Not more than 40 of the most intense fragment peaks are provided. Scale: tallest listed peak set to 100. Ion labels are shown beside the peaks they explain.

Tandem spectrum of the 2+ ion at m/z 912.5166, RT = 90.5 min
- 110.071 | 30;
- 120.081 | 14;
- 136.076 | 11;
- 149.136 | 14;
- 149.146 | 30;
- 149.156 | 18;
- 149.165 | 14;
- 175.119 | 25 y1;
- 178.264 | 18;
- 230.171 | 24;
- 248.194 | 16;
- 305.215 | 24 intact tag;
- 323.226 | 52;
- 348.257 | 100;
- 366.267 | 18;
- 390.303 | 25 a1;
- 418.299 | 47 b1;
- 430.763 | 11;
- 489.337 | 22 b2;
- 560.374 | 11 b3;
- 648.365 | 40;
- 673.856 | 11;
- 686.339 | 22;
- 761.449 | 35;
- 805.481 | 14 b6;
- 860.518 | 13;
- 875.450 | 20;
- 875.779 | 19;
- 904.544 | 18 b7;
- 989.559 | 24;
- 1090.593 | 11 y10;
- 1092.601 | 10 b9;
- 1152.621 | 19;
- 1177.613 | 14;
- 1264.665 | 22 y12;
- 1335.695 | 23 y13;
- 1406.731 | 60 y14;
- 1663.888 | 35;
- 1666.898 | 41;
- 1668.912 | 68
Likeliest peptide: (tmtpro)-IAASSAVMGLIETTR [99%]
Modifications: a TMTpro tag on the N-terminus | Explained intensity: 30% | Bond coverage: 8 of 14 | Taxon: Mus musculus

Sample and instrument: The sample was sourced from Mus musculus. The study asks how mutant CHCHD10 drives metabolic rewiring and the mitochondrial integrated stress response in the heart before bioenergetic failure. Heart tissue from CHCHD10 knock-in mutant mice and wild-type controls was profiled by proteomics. Sample details: material: heart. Protein cleavage by trypsin. Instrument: Orbitrap Fusion Lumos, HCD.